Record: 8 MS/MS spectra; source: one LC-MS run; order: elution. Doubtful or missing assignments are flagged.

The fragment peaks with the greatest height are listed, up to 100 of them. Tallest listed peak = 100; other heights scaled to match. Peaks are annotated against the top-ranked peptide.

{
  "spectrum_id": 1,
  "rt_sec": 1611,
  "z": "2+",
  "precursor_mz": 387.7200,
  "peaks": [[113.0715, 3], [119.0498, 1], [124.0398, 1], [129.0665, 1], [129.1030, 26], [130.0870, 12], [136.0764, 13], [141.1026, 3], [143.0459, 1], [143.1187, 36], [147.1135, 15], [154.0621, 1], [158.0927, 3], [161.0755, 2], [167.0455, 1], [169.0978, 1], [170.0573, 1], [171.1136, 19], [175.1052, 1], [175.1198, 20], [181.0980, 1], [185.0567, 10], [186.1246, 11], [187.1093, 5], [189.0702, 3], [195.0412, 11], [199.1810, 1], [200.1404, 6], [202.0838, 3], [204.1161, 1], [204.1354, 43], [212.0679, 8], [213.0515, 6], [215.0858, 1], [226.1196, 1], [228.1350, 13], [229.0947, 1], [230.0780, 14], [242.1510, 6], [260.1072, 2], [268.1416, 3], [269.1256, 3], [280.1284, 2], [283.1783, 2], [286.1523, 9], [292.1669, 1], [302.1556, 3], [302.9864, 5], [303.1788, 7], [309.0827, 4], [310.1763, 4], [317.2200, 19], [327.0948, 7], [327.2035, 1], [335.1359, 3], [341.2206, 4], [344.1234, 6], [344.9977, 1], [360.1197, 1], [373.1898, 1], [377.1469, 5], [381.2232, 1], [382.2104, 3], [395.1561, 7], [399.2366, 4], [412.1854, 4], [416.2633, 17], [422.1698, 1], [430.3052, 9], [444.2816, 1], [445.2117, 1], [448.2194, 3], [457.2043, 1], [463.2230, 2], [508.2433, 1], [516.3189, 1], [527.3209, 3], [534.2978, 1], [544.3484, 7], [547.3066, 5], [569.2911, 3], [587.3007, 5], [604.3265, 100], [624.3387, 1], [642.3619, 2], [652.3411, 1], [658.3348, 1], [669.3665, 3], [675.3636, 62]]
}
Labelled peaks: 175.1198 = y1, 303.1788 = y2, 416.2633 = y3, 547.3066 = y4, 604.3265 = y5, 675.3636 = y6, 171.1136 = b2, 228.1350 = b3, 158.0927 = y1-NH3, 286.1523 = y2-NH3, 399.2366 = y3-NH3, 587.3007 = y5-NH3, 658.3348 = y6-NH3, 143.1187 = a2, 200.1404 = a3, 129.0665 = internal AG, 161.0755 = internal GM-CO, 189.0702 = internal GM, 242.1510 = internal LQ, 260.1072 = internal AGM, 302.1556 = internal GML, 373.1898 = internal MLQ
Peptide candidates:
#1 VAGMLQR	near certain
Precursor error: +4.7 ppm
Share of listed intensity explained: 50%

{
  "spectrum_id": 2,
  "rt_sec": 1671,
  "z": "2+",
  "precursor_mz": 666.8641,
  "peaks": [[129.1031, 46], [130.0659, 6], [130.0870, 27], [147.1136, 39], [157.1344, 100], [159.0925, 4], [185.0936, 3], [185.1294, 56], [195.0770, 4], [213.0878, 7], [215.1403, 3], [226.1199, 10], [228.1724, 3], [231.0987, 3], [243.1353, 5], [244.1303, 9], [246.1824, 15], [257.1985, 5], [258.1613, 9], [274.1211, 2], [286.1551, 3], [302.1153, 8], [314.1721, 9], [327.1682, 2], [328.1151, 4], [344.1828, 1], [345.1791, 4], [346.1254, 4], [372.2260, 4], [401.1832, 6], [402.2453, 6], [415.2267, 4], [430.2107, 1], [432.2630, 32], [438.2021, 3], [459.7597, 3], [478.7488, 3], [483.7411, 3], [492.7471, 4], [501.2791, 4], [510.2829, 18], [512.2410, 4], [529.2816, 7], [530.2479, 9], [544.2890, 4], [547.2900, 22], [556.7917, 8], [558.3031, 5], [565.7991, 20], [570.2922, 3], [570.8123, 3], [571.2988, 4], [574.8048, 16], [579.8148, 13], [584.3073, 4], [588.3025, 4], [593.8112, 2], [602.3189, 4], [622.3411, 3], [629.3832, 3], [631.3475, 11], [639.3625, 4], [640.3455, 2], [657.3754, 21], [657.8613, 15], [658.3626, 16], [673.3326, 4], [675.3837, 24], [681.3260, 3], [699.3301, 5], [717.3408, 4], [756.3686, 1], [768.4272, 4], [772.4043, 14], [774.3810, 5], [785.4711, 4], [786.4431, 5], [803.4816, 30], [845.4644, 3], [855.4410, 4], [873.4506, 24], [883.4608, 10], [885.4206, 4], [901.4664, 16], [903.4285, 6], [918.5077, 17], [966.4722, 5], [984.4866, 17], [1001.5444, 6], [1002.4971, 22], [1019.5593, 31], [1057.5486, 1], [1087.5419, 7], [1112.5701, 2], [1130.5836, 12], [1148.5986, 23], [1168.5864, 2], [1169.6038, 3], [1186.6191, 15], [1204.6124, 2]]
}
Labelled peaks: 147.1136 = y1, 246.1824 = y2, 432.2630 = y3, 547.2900 = y4, 675.3837 = y5, 803.4816 = y6, 402.2453 = y6²⁺, 918.5077 = y7, 459.7597 = y7²⁺, 1019.5593 = y8, 510.2829 = y8²⁺, 1148.5986 = y9, 574.8048 = y9²⁺, 631.3475 = y10²⁺, 185.1294 = b2, 314.1721 = b3, 530.2479 = b5, 786.4431 = b7, 901.4664 = b8, 1087.5419 = b9, 1186.6191 = b10, 593.8112 = b10²⁺, 129.1031 = y1-H2O, 130.0870 = y1-NH3, 228.1724 = y2-H2O, 529.2816 = y4-H2O, 657.3754 = y5-H2O, 658.3626 = y5-NH3, 785.4711 = y6-H2O, 1001.5444 = y8-H2O, 501.2791 = y8-H2O²⁺, 1130.5836 = y9-H2O, 565.7991 = y9-H2O²⁺, 622.3411 = y10-H2O²⁺, 512.2410 = b5-H2O, 768.4272 = b7-H2O, 883.4608 = b8-H2O, 157.1344 = a2, 657.8613 = p-H2O²⁺, 213.0878 = internal ET-H2O, 215.1403 = internal LE-CO, 231.0987 = internal ET, 243.1353 = internal LE, 244.1303 = internal DK, 257.1985 = internal KK, 258.1613 = internal WV-CO, 274.1211 = internal DW-CO, 286.1551 = internal WV, 302.1153 = internal DW, 327.1682 = internal TDK-H2O, 328.1151 = internal ETD-H2O, 344.1828 = internal LET, 345.1791 = internal TDK, 346.1254 = internal ETD, 372.2260 = internal DKK, 401.1832 = internal DWV, 430.2107 = internal KDW, 558.3031 = internal KKDW, 159.0925 = imm W
Peptide candidates:
#1 ALETDKKDWVK	near certain
Precursor error: +3.8 ppm
Share of listed intensity explained: 78%

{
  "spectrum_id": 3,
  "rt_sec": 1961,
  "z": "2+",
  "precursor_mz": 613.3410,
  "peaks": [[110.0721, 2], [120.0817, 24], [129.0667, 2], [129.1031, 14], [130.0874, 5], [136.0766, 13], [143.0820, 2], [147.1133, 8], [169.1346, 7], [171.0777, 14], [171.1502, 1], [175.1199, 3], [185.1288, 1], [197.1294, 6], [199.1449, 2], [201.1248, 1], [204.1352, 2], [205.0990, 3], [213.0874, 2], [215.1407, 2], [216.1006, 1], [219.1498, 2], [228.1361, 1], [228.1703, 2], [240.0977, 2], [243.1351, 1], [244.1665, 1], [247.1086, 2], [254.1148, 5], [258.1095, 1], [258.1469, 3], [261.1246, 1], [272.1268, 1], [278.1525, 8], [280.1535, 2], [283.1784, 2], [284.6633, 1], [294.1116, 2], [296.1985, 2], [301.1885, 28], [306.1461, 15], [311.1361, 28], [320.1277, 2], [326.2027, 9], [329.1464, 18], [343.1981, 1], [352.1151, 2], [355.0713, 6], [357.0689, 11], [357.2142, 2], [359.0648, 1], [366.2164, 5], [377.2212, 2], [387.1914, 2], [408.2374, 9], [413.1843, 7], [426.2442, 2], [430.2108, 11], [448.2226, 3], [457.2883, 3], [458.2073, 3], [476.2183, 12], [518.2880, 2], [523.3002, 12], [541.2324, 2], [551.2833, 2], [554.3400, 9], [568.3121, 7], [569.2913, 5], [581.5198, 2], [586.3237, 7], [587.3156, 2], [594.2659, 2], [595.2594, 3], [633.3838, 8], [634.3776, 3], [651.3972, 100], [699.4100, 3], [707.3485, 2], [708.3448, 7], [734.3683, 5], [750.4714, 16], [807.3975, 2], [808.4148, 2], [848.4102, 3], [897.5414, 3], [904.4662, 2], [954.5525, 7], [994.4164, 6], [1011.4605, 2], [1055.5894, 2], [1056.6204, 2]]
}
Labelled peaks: 147.1133 = y1, 244.1665 = y2, 457.2883 = y4, 554.3400 = y5, 651.3972 = y6, 326.2027 = y6²⁺, 750.4714 = y7, 897.5414 = y8, 954.5525 = y9, 1055.5894 = y10, 171.0777 = b1, 272.1268 = b2, 329.1464 = b3, 476.2183 = b4, 129.1031 = y1-H2O, 130.0874 = y1-NH3, 634.3776 = y6-NH3, 254.1148 = b2-H2O, 311.1361 = b3-H2O, 458.2073 = b4-H2O, 808.4148 = b8-H2O, 143.0820 = a1, 448.2226 = a4, 169.1346 = internal VP-CO, 197.1294 = internal VP, 205.0990 = internal GF, 306.1461 = internal TGF, 408.2374 = internal PPGR, 120.0817 = imm F
Peptide candidates:
#1 [Acetyl]-QTGFVPPGRPK	near certain
Precursor error: +4.8 ppm
Share of listed intensity explained: 58%

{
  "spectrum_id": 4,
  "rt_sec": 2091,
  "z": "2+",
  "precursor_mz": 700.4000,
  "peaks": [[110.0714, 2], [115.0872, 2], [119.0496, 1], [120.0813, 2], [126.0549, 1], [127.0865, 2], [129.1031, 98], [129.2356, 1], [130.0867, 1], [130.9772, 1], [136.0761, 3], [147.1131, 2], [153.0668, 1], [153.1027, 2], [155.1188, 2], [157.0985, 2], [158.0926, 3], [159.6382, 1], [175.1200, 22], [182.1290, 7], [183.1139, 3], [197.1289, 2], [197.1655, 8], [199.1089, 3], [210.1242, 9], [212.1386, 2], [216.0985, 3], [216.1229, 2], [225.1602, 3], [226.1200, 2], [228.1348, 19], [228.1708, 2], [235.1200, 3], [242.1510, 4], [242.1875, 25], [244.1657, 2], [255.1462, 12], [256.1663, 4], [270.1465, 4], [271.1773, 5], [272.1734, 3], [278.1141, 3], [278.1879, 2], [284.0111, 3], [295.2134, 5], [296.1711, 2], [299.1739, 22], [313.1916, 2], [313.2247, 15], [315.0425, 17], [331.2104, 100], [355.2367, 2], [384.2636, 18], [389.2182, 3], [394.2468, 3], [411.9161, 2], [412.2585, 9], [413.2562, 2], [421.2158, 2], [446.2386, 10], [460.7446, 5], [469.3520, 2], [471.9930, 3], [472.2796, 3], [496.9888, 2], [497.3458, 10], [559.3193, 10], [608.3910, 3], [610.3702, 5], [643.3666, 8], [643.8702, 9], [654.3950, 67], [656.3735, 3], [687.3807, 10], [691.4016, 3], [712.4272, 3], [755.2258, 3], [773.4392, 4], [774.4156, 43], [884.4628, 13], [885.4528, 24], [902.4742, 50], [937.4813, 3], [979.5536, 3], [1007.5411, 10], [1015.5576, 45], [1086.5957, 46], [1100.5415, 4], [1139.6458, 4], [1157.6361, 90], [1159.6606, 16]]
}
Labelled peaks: 175.1200 = y1, 331.2104 = y3, 446.2386 = y4, 559.3193 = y5, 687.3807 = y6, 774.4156 = y7, 902.4742 = y8, 1015.5576 = y9, 1086.5957 = y10, 1157.6361 = y11, 643.3666 = y12²⁺, 242.1875 = b2, 313.2247 = b3, 384.2636 = b4, 497.3458 = b5, 158.0926 = y1-NH3, 884.4628 = y8-H2O, 885.4528 = y8-NH3, 225.1602 = b2-NH3, 295.2134 = b3-H2O, 469.3520 = a5, 691.4016 = p-NH3²⁺, 129.1031 = internal GV-CO, 157.0985 = internal GV, 216.0985 = internal QS, 242.1510 = internal IQ, 256.1663 = internal AAI, 271.1773 = internal KAA, 643.8702 = y12²⁺ isotope
Peptide candidates:
#1 LKAAIQSQLDGVR at M+1	very likely
Share of listed intensity explained: 68%

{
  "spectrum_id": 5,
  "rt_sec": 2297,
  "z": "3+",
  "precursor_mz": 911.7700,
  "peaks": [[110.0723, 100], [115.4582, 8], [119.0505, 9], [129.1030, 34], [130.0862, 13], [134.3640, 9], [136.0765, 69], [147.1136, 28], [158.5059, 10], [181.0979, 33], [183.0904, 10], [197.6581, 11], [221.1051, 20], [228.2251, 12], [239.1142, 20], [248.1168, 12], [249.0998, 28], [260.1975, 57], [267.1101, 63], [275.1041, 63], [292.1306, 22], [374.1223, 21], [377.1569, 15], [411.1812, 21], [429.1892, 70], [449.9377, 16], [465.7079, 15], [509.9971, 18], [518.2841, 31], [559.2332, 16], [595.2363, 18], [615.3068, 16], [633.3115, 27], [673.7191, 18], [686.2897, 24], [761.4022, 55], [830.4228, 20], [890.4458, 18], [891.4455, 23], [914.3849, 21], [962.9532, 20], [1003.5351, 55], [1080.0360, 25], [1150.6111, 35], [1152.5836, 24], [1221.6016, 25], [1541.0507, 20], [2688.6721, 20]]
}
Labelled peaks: 147.1136 = y1, 260.1975 = y2, 518.2841 = y4, 633.3115 = y5, 761.4022 = y6, 890.4458 = y7, 1003.5351 = y8, 1150.6111 = y9, 1221.6016 = y20²⁺, 292.1306 = b2, 429.1892 = b3, 686.2897 = b5, 129.1030 = y1-H2O, 130.0862 = y1-NH3, 615.3068 = y5-H2O, 275.1041 = b2-NH3, 411.1812 = b3-H2O, 221.1051 = internal TH-H2O, 239.1142 = internal TH, 249.0998 = internal HE-H2O, 267.1101 = internal HE, 374.1223 = internal DEE, 110.0723 = imm H, 136.0765 = imm Y
Peptide candidates:
#1 YQHEQMN[Deamidated]ATHTQLFLEKDEEIK	toss-up
#2 YQHEQMNATHTQ[Deamidated]LFLEKDEEIK	toss-up

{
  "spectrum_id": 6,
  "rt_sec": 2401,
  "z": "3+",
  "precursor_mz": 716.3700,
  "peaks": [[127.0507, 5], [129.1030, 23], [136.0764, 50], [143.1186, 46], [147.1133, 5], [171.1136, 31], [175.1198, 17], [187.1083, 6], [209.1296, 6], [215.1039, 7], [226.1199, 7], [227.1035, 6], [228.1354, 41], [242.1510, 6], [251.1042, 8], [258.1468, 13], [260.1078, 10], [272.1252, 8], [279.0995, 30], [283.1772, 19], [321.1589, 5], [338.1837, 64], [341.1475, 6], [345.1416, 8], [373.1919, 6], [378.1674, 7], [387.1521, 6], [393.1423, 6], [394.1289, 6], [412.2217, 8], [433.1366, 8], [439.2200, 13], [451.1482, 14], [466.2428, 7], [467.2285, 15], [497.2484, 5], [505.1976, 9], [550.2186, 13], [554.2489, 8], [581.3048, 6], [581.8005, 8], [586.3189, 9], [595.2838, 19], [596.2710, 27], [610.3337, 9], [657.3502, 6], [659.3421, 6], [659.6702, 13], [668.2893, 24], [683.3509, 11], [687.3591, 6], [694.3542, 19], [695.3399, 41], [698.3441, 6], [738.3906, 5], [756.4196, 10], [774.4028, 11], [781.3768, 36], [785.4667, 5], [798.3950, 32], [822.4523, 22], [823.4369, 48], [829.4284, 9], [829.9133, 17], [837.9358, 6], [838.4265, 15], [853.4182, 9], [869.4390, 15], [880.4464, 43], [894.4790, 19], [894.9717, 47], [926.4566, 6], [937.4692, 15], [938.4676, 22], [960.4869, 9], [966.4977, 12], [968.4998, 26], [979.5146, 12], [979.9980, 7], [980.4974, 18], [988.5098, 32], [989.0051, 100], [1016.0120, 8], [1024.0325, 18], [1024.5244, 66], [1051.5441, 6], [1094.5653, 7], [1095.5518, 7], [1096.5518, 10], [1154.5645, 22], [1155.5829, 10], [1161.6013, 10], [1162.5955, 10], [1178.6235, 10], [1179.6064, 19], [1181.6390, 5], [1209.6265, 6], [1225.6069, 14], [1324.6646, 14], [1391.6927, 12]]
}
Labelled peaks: 175.1198 = y1, 338.1837 = y2, 467.2285 = y3, 596.2710 = y4, 695.3399 = y5, 823.4369 = y6, 412.2217 = y6²⁺, 938.4676 = y7, 1051.5441 = y8, 1179.6064 = y9, 1391.6927 = y11, 774.4028 = y12²⁺, 838.4265 = y13²⁺, 894.9717 = y14²⁺, 960.4869 = y15²⁺, 989.0051 = y16²⁺, 659.6702 = y16³⁺, 1024.5244 = y17²⁺, 683.3509 = y17³⁺, 171.1136 = b2, 228.1354 = b3, 756.4196 = b7, 968.4998 = b9, 1096.5518 = b10, 1209.6265 = b11, 1324.6646 = b12, 321.1589 = y2-NH3, 1161.6013 = y9-H2O, 1162.5955 = y9-NH3, 581.3048 = y9-H2O²⁺, 581.8005 = y9-NH3²⁺, 829.4284 = y13-H2O²⁺, 829.9133 = y13-NH3²⁺, 979.9980 = y16-H2O²⁺, 980.4974 = y16-NH3²⁺, 1016.0120 = y17-NH3²⁺, 143.1186 = a2, 242.1510 = internal LQ, 260.1078 = internal AGM, 341.1475 = internal PDQ, 373.1919 = internal MLQ, 497.2484 = internal QRPD, 136.0764 = imm Y
Peptide candidates:
#1 VAGMLQRPDQLDKVEQ[Deamidated]YR	near certain
Precursor error: +1.9 ppm
Share of listed intensity explained: 56%
Likely interfering peptide: GDYDVVINDYEK, charge 2, m/z 715.33; its peaks: 147.1133 = y1, 439.2200 = y3, 451.1482 = b4, 550.2186 = b5, 554.2489 = y4, 668.2893 = y5, 781.3768 = y6, 880.4464 = y7, 979.5146 = y8

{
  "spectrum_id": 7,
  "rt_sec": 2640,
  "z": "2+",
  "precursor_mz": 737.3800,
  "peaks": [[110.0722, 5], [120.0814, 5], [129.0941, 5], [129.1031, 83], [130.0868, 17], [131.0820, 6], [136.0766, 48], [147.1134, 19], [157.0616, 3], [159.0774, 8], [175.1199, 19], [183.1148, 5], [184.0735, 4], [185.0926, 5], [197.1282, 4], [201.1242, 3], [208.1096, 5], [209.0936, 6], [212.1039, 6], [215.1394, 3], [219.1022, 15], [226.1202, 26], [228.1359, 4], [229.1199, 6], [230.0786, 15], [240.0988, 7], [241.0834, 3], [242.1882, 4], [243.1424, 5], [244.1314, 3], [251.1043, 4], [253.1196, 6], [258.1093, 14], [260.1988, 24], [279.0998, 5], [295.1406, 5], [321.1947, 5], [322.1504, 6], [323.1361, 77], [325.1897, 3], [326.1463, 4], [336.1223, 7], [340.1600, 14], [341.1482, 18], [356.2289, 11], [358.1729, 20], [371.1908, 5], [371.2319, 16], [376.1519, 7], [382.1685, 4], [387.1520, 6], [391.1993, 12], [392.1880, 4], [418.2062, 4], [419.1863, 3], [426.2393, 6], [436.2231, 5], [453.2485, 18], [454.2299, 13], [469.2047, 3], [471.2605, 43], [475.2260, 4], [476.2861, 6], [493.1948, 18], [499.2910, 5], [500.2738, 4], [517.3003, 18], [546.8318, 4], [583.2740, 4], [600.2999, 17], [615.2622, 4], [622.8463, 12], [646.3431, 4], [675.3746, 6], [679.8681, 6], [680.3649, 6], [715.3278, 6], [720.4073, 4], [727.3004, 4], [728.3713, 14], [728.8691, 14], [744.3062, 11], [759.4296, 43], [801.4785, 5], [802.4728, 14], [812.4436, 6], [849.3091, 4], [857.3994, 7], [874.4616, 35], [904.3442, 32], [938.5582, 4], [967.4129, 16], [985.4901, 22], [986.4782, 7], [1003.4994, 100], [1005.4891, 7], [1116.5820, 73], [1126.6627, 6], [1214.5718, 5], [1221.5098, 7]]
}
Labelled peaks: 147.1134 = y1, 260.1988 = y2, 517.3003 = y4, 646.3431 = y5, 759.4296 = y6, 874.4616 = y7, 1003.4994 = y8, 1116.5820 = y9, 622.8463 = y10²⁺, 679.8681 = y11²⁺, 230.0786 = b2, 358.1729 = b3, 471.2605 = b4, 600.2999 = b5, 715.3278 = b6, 1214.5718 = b10, 129.1031 = y1-H2O, 130.0868 = y1-NH3, 242.1882 = y2-H2O, 371.2319 = y3-H2O, 499.2910 = y4-H2O, 500.2738 = y4-NH3, 985.4901 = y8-H2O, 986.4782 = y8-NH3, 340.1600 = b3-H2O, 341.1482 = b3-NH3, 453.2485 = b4-H2O, 454.2299 = b4-NH3, 583.2740 = b5-NH3, 728.3713 = p-H2O²⁺, 728.8691 = p-NH3²⁺, 201.1242 = internal DL-CO, 229.1199 = internal DL, 240.0988 = internal EQ-H2O, 258.1093 = internal EQ, 356.2289 = internal NKI, 387.1520 = internal EQE, 680.3649 = y11²⁺ isotope
Peptide candidates:
#1 N[Deamidated]NKIEDLEQEIK	toss-up
#2 NN[Deamidated]KIEDLEQEIK	toss-up

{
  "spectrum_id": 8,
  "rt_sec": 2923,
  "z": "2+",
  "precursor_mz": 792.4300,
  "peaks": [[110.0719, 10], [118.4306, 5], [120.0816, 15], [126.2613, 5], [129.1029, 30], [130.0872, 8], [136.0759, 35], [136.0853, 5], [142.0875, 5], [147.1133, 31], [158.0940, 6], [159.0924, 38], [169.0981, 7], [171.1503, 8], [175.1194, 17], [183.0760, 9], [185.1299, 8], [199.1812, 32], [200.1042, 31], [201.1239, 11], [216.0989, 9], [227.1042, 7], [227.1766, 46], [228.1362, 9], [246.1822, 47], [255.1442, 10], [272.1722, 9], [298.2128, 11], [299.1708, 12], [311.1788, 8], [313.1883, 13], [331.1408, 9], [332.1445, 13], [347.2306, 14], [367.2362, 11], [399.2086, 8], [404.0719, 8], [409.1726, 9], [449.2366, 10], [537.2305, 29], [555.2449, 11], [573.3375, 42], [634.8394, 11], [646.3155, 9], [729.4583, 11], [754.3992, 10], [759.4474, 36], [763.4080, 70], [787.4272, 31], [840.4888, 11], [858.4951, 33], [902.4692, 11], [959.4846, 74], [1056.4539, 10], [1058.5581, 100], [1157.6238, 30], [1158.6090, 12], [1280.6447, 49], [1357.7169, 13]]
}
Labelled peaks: 175.1194 = y1, 272.1722 = y2, 573.3375 = y5, 787.4272 = y7, 902.4692 = y8, 959.4846 = y9, 1058.5581 = y10, 1157.6238 = y11, 1357.7169 = y13, 227.1766 = b2, 298.2128 = b3, 158.0940 = y1-NH3, 255.1442 = y2-NH3, 634.8394 = y12-H2O²⁺, 199.1812 = a2
Peptide candidates:
#1 ILAQ[Deamidated]VVGDVDTSLPR	very likely
#2 ILAQVVGDVDTSLPR at M+1	long shot
Precursor error: -7.1 ppm
Share of listed intensity explained: 37%

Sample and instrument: The specimen is from Homo sapiens. The protease here was trypsin. Acquired with HCD fragmentation.